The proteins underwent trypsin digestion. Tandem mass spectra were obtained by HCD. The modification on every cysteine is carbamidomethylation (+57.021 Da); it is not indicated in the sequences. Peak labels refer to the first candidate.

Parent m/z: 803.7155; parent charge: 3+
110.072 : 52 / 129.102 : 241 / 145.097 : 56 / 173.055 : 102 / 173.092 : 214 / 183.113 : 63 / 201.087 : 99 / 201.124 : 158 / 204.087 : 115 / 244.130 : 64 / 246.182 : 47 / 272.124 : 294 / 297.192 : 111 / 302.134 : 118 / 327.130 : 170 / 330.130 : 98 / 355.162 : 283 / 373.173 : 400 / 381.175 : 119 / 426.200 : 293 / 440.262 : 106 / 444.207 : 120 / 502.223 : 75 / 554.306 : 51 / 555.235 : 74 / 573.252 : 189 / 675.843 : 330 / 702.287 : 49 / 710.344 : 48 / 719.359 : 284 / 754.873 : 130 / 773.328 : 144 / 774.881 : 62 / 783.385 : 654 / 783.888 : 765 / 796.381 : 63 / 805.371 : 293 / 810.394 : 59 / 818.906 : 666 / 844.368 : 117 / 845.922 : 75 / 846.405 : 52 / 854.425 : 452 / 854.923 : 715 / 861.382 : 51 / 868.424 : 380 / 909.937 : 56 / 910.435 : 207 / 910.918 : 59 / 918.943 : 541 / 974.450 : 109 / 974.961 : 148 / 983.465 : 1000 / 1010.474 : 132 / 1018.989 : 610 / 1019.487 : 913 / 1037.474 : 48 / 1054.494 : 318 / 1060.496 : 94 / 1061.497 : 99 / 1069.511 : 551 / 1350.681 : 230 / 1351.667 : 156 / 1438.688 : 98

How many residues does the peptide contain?
It has 25 residues.

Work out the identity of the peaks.
  246.18 y(2)
  440.26 y(4)
  554.31 y(5)
  868.42 y(8)
  983.47 y(9)
  1054.49 y(10)
  1350.68 y(13)
  675.84 y(13)++
  719.36 y(14)++
  754.87 y(15)++
  783.39 y(16)++
  818.91 y(17)++
  854.43 y(18)++
  918.94 y(19)++
  1018.99 y(21)++
  1069.51 y(22)++
  173.06 b(2)
  272.12 b(3)
  373.17 b(4)
  444.21 b(5)
  573.25 b(6)
  702.29 b(7)
  773.33 b(8)
  844.37 b(9)
  129.10 y(1)-H2O
  1037.47 y(10)-NH3
  710.34 y(14)-H2O++
  774.88 y(16)-NH3++
  810.39 y(17)-NH3++
  845.92 y(18)-NH3++
  909.94 y(19)-H2O++
  910.44 y(19)-NH3++
  974.45 y(20)-H2O++
  974.96 y(20)-NH3++
  1010.47 y(21)-NH3++
  1060.50 y(22)-H2O++
  355.16 b(4)-H2O
  426.20 b(5)-H2O
  555.24 b(6)-H2O
  244.13 a(3)
  145.10 internal-TA-CO
  173.09 internal-TA
  183.11 internal-VT-H2O
  201.09 internal-AE
  201.12 internal-VT
  297.19 internal-PAK
  302.13 internal-TAE
  330.13 internal-AEE
  110.07 imm H
  783.89 y(16)++ iso1
  854.92 y(18)++ iso1
  1019.49 y(21)++ iso1

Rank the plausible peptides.
1. GDVTAEEAAGASPAKAN(deam)GQENGHVK (0.98)

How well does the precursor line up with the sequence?
Since the calculated m/z is 803.7141, the error works out to +1.8 ppm.

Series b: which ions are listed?
b2, b3, b4, b5, b6, b7, b8 and b9.

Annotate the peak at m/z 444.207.
What appears at m/z 444.207 is b(5), namely the first 5 residues (GDVTA), charge 1+.

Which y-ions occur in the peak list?
y2, y4, y5, y8, y9, y10, y13, y14, y15, y16, y17, y18, y19, y21 and y22.